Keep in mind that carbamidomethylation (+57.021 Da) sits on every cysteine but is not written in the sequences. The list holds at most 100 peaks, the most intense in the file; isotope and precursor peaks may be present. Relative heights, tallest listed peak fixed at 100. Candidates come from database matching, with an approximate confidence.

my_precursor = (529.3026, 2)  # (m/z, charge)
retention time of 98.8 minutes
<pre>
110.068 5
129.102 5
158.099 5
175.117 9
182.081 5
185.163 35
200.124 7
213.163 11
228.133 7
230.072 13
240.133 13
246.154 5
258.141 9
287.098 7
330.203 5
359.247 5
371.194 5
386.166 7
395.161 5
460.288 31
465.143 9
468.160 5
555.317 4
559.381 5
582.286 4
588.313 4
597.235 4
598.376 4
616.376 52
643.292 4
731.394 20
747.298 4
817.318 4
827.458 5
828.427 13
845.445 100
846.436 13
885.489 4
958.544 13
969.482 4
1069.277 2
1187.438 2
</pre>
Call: VINDGVTIAR
ID confidence: very weak
Fragment assignments: y1 = 175.117 | a2 = 185.163 | b2 = 213.163 | int. IN = 228.133 | y2 = 246.154 | int. NDG = 287.098 | y3 = 359.247 | int. NDGV = 386.166 | y4 = 460.288 | y6-H2O = 598.376 | y6 = 616.376 | y7 = 731.394 | y8-NH3 = 828.427 | y8 = 845.445 | y9 = 958.544

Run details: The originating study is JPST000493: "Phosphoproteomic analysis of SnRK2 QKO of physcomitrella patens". Sample conditions: organism: Physcomitrella patens. Cleaved with trypsin. Mass spectrometer used: TripleTOF 5600.